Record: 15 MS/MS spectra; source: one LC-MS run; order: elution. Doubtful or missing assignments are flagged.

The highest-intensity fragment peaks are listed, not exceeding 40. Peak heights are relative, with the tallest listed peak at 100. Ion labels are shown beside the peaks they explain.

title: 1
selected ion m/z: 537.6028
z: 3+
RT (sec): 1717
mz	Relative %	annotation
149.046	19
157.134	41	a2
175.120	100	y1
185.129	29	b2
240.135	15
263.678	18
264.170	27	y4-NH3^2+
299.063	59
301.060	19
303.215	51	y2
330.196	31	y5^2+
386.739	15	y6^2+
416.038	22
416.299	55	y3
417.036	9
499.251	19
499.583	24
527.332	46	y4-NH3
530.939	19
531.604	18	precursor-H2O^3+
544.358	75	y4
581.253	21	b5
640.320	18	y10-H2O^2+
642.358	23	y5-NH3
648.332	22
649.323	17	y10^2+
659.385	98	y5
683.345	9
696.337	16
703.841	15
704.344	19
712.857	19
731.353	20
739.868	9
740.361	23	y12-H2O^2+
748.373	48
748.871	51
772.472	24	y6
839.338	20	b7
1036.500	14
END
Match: IAEKDEEIDQLKR + an aluminium ion in place of three protons (+23.958 Da) (site open)
ID confidence: high
Runners-up: none in contention

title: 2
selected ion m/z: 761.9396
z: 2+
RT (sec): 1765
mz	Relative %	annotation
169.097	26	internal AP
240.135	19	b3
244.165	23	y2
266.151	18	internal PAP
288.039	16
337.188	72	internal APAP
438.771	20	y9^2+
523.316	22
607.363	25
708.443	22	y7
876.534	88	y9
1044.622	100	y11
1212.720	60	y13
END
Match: AAPAPAPAPAPAPAKPK
ID confidence: high
Runners-up: none in contention
Modifications: none
Backbone bonds with an ion: 6 of 16
Protein: Myosin light chain 1/3, skeletal muscle isoform (Myl1, P05977)

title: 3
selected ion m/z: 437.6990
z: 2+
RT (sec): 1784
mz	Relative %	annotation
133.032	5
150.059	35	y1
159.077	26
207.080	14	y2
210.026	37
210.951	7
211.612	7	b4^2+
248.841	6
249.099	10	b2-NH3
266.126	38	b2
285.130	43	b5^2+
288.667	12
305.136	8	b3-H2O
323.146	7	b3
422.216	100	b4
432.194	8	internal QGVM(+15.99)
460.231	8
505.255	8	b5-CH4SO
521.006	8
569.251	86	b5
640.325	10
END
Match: HQGVM(+15.99)VGM
ID confidence: very high
Runners-up: none in contention
Modifications: oxidation on M5
Backbone bonds with an ion: 6 of 7

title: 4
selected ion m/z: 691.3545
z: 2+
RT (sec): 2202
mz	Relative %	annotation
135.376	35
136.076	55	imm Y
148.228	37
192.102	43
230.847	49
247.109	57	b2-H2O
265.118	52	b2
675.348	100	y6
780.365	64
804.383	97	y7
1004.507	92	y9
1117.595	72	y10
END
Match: YTLTVENNSGK(+27.99)K
ID confidence: very low
Runners-up: YTLTVENNSGKK(+27.99), very low
These differ only in where the modification sits.

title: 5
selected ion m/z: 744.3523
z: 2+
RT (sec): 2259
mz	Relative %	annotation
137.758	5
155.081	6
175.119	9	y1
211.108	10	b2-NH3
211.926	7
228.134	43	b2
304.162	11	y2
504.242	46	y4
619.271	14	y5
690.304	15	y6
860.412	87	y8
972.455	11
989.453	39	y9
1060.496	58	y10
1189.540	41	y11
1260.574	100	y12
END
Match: VQAEAEGLADAEER
ID confidence: very high
Runners-up: none in contention
Modifications: none
Backbone bonds with an ion: 10 of 13
Protein: Myosin-2 (Myh2, G3UW82)

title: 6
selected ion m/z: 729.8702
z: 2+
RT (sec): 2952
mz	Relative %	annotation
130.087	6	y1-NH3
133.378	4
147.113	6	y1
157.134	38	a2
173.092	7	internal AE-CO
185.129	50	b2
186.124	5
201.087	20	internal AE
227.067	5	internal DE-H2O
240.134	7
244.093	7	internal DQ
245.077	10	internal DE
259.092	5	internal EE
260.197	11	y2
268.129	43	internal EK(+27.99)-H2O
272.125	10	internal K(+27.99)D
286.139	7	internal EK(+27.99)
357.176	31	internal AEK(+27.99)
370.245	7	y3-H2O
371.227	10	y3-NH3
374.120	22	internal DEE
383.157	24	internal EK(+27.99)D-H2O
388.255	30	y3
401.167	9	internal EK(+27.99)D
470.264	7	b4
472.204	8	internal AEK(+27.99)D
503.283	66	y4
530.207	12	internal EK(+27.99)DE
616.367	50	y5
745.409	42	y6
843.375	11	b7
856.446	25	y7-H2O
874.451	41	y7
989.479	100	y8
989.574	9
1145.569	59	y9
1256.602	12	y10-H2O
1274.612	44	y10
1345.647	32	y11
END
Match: IAEK(+27.99)DEEIDQLK
ID confidence: high
Runners-up: none in contention
Modifications: formylation on K4
Backbone bonds with an ion: 11 of 11

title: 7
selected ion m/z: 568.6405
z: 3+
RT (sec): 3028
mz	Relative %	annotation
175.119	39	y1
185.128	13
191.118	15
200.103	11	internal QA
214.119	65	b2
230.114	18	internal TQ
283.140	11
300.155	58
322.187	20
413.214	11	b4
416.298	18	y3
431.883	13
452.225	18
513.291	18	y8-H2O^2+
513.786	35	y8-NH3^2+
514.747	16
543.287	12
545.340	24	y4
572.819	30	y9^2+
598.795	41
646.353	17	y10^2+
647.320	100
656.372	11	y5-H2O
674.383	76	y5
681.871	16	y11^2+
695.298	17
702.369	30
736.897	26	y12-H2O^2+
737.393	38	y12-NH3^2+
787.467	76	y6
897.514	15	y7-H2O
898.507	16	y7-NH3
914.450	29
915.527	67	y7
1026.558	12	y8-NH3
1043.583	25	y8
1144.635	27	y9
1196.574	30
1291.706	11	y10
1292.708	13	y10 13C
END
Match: GK(+27.99)QAFTQQIEELKR
ID confidence: high
Runners-up: none in contention
Modifications: formylation on K2
Backbone bonds with an ion: 11 of 13

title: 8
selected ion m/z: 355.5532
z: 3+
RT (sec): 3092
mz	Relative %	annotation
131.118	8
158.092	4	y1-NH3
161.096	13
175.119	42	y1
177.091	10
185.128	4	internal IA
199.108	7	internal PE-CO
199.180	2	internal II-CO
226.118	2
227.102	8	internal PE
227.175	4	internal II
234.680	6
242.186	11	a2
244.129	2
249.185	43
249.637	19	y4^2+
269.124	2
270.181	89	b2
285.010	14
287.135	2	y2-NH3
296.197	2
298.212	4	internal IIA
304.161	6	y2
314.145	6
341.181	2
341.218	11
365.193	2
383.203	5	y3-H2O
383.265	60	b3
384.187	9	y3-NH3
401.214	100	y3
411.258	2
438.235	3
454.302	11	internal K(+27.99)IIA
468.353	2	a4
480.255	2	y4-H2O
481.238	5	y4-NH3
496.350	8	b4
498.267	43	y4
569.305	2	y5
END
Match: IK(+27.99)IIAPPER
ID confidence: low
Runners-up: (+27.99)-IKIIAPPER, low
These differ only in where the modification sits.

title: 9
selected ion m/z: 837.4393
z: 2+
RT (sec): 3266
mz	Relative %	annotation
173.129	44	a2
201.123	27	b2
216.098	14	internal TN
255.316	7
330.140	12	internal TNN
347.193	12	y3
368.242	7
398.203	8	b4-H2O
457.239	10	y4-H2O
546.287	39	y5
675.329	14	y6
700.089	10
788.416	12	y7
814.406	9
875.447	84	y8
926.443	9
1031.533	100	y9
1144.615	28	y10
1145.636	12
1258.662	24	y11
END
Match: TVTNNLK(+27.99)SLEAQAEK
ID confidence: high
Runners-up: none in contention
Modifications: formylation on K7
Backbone bonds with an ion: 9 of 14
Protein: Tropomyosin alpha-1 chain (Tpm1, P58771)

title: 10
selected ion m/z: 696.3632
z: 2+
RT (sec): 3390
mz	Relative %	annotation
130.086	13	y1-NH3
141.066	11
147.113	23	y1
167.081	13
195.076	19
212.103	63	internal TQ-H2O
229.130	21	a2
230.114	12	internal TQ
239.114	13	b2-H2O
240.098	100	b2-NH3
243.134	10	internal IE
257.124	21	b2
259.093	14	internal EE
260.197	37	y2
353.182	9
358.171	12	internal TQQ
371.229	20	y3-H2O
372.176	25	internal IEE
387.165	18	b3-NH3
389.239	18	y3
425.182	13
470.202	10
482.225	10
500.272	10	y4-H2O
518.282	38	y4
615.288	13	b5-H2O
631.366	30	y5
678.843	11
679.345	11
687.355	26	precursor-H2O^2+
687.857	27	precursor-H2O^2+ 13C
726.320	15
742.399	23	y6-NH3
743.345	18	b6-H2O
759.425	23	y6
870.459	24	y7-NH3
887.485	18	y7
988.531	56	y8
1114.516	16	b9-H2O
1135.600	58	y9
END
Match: (+57.02)-QAFTQQIEELK
ID confidence: low
Runners-up: none in contention

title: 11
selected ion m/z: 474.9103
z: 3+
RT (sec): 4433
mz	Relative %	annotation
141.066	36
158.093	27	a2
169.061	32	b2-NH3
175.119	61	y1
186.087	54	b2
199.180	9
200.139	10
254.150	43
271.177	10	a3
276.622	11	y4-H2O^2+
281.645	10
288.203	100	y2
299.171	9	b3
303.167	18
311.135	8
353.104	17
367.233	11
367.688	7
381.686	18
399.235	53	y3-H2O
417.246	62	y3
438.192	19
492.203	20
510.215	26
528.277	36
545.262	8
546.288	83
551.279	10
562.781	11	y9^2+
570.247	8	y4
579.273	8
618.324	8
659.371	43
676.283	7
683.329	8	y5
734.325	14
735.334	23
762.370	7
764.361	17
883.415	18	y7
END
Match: ANLLQAEIEELR with an aluminium ion in place of three protons (+23.958 Da) (unlocalised)
ID confidence: high
Runners-up: none in contention

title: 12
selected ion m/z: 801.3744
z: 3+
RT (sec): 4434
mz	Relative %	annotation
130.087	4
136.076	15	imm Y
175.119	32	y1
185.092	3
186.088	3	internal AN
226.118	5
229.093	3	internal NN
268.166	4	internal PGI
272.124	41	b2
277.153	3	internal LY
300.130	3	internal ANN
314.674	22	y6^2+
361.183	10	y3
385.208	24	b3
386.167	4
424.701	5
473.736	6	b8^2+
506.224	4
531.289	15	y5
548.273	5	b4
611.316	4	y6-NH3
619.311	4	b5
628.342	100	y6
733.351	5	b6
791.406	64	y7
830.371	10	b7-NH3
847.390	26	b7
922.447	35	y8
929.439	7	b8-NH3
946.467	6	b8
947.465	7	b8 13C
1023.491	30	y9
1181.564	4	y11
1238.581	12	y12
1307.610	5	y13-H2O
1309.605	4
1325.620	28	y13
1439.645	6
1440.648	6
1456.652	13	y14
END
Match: K(+27.99)DLYANNVMSGGTTMYPGIADR
ID confidence: moderate
Runners-up: (+27.99)-KDLYANNVMSGGTTMYPGIADR, very low
These differ only in where the modification sits.
Protein: Actin, alpha skeletal muscle (Acta1, P68134)

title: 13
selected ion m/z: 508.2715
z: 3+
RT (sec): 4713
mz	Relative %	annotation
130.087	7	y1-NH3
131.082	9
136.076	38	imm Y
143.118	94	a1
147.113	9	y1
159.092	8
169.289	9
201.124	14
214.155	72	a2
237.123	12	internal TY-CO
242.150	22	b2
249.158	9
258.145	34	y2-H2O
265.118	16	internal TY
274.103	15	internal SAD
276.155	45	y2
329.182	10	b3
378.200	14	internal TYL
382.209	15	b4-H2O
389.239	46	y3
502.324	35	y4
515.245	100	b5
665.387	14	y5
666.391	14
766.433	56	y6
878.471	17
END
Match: (+57.02)-LASADIETYLLEK
ID confidence: moderate
Runners-up: none in contention

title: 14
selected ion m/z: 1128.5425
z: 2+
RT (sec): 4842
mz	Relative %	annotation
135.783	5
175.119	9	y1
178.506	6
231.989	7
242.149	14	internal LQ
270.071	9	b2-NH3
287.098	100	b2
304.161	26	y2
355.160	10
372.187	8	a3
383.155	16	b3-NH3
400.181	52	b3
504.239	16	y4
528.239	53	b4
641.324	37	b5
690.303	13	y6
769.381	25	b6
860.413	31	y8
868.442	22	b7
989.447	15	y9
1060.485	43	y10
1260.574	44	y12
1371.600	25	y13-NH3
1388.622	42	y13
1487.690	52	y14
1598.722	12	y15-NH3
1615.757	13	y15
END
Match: (+57.02)-NDLQLQVQAEAEGLADAEER
ID confidence: moderate
Runners-up: none in contention

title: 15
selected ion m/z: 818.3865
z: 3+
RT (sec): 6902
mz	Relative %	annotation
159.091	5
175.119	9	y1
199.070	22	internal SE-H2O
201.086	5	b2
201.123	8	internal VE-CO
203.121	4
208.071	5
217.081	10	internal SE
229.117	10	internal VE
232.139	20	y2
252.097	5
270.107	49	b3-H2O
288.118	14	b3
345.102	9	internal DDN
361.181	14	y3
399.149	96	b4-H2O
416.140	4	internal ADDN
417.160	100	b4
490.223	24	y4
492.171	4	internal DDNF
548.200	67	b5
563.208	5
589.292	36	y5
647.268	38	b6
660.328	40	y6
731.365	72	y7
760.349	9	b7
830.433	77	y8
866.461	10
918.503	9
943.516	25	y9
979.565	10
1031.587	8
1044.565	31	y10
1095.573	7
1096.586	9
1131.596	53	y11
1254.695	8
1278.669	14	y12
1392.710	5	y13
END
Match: (+27.99)-TASEMVLADDNFSTIVAAVEEGR
ID confidence: high
Runners-up: none in contention
Modifications: formylation on the N-terminus
Backbone bonds with an ion: 19 of 22

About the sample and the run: Biological source: Mus musculus. The study examines homozygous knock-in mice carrying the myofibrillar myopathy-associated filamin C p.W2711X truncation to uncover mechanisms of sarcomeric lesion formation. Type I and type II fibers were laser-microdissected from soleus muscle of homozygous and wild-type mice and compared by label-free spectral-counting proteomics. The sample: material: soleus muscle fiber sarcoplasm, laser-microdissected; extract: tryptic digest. For digestion, trypsin was used. Measurements were performed with Q Exactive as the instrument.